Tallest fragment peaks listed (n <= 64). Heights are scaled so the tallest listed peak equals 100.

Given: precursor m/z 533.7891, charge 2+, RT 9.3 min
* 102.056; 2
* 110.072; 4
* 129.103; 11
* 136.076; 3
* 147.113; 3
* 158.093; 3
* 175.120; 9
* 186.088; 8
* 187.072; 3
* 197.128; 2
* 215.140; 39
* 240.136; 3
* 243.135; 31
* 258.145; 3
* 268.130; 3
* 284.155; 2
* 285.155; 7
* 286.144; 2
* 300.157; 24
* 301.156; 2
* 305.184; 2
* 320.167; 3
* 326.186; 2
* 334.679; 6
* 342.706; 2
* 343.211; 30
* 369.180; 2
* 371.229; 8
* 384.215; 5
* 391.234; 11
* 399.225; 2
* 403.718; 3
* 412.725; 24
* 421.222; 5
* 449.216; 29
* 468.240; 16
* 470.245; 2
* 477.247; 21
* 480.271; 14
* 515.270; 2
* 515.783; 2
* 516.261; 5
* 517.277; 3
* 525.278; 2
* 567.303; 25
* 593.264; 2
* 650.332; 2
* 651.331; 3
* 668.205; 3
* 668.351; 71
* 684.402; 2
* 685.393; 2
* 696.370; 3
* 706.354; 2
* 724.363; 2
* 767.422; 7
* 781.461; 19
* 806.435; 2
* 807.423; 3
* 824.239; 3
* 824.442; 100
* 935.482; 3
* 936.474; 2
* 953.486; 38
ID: IEGVTSHPAR (99%)
Formula: C45H75N15O15; Calculated mass: 1065.5567 Da; Mass error: +6.5 ppm; Bonds covered: 8 of 9; Protein match: Phosphoribosylglycinamide synthetase (C3Y92_20380, A0A4P6HQM1); Protein positions: 370-379; Precursor neutral mass: 1065.564 Da; Residues the ladder does not order: P8-A9
Fragment matches: 102.056: immonium E | 110.072: immonium H | 158.093: y1-NH3 | 175.120: y1 | 187.072: int EG | 215.140: a2 | 240.136: int GVT-H2O | 243.135: b2 | 258.145: int GVT | 284.155: y5^2 | 300.157: b3 | 326.186: y3-NH3 | 334.679: y6^2 | 343.211: y3 | 371.229: a4 | 384.215: y7^2 | 399.225: b4 | 403.718: y8-H2O^2 | 412.725: y8^2 | 468.240: y9-H2O^2 | 477.247: y9^2 | 480.271: y4 | 525.278: prec-NH3^2 | 567.303: y5 | 651.331: y6-NH3 | 668.351: y6 | 696.370: a7 | 706.354: b7-H2O | 724.363: b7 | 767.422: y7 | 806.435: y8-H2O | 807.423: y8-NH3 | 824.442: y8 | 935.482: y9-H2O | 953.486: y9

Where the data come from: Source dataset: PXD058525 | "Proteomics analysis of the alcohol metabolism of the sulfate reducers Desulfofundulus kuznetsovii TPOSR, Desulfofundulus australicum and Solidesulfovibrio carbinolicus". Sample details: material: cells; genotype: wild type; treatment: electron donor: methanol; dose: 20 mM; medium: sulfate basal medium with cobalt and vitamin B12; time: mid-exponential phase. For digestion, trypsin was used. MS instrument: Orbitrap Exploris 480 | fragmentation: HCD.